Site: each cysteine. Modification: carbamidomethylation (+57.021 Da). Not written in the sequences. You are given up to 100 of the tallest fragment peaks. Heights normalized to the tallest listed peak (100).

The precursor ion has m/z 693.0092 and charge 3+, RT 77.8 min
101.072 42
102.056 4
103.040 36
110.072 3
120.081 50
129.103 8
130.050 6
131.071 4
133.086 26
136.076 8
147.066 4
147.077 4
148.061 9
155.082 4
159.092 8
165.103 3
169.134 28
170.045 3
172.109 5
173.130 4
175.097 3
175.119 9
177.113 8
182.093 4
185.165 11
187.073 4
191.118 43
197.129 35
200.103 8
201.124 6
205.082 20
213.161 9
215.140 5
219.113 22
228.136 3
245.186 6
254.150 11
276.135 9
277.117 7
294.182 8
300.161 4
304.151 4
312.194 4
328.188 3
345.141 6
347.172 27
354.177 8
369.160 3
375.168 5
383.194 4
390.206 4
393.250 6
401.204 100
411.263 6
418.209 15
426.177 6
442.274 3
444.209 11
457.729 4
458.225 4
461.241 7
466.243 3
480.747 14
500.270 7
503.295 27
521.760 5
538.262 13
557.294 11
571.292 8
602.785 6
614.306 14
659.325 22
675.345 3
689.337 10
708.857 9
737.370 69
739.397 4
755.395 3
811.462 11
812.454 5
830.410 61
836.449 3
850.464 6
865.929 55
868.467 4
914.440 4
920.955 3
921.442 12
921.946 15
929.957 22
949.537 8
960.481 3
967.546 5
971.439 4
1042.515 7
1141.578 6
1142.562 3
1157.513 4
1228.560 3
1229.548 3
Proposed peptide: AFQAWGVLEDREGDSGLAR
Posterior probability: 0.99
Molecular formula: C90H137N27O30 | Precursor error: +1.6 ppm | Matched intensity: 50% | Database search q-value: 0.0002 | Source protein: Uncharacterized protein (AXG93_1278s1120, A0A176WS35) | Location: 662-680 | Order taken from the database: A1-F2, R11-E12, G13-D14, S15-A18
Marked peaks:
175.119	y1
503.295	y5
675.345	y7
960.481	y9
480.747	y9++
538.262	y10++
602.785	y11++
659.325	y12++
708.857	y13++
737.370	y14++
830.410	y15++
865.929	y16++
929.957	y17++
219.113	b2
347.172	b3
418.209	b4
920.955	y17-H2O++
921.442	y17-NH3++
191.118	a2
172.109	int. QA-CO
185.165	int. VL-CO
187.073	int. EG
200.103	int. QA
213.161	int. VL
276.135	int. FQ
101.072	imm Q
102.056	imm E
120.081	imm F
159.092	imm W
921.946	y17-NH3++ 13C

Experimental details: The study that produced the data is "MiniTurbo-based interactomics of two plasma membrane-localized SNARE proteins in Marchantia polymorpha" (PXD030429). Source species: Marchantia polymorpha. Digestion of the proteins employed trypsin. Instrument and fragmentation method: Q Exactive, HCD.